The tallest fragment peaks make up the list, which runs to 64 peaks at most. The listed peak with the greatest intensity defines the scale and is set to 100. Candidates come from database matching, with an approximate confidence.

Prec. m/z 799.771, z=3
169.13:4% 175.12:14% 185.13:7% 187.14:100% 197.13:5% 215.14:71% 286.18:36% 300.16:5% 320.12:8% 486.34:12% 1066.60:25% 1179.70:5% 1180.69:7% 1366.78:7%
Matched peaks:
y1 +R	175.12
y4 +VIV	486.34
y9	1066.60
y10 +I	1179.70
b2 +TL	215.14
b3 +A	286.18
b2-H2O	197.13
a2	187.14
internal-LA	185.13
internal-AID	300.16
internal-DGF	320.12
y10 13C	1180.69
Call: TLAIDGFISNWISHQIDVIVR
Estimated probability: 90%
PTMs: none
Calculated monoisotopic mass: 2396.2852 Da
Precursor neutral mass: 2396.291 Da

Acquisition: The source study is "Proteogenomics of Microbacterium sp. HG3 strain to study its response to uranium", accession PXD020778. Organism of origin: Microbacterium sp. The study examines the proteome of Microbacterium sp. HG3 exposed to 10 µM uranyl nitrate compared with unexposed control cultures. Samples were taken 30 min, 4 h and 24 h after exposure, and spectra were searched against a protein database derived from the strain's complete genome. Recorded for this sample: strain: HG3. The protease here was trypsin. Source instrument: Q Exactive HF.